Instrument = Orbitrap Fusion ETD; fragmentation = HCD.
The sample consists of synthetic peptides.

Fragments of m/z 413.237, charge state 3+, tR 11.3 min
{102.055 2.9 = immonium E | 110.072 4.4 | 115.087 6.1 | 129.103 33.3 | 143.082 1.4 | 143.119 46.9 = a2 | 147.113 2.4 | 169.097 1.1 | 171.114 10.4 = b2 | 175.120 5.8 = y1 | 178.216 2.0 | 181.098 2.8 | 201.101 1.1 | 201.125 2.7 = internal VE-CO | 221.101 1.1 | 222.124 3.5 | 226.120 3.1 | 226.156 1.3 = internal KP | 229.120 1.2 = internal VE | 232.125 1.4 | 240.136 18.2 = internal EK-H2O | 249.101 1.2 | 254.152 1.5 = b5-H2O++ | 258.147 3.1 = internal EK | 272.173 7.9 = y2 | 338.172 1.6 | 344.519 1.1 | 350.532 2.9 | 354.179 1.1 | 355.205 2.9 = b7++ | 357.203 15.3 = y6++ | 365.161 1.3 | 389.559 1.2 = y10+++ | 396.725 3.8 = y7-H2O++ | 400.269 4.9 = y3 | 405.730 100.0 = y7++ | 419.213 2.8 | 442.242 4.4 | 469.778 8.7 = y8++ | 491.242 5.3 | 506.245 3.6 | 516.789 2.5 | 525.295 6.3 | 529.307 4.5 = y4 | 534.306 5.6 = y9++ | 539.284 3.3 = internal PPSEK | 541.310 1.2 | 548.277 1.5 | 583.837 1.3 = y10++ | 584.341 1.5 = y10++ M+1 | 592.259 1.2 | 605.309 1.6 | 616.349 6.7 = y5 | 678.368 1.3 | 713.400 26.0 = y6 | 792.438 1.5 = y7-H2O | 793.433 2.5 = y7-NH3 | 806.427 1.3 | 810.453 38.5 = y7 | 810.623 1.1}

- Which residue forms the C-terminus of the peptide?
  Arginine (R).

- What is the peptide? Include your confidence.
  AVEKPPSEKPR (prob. 99%)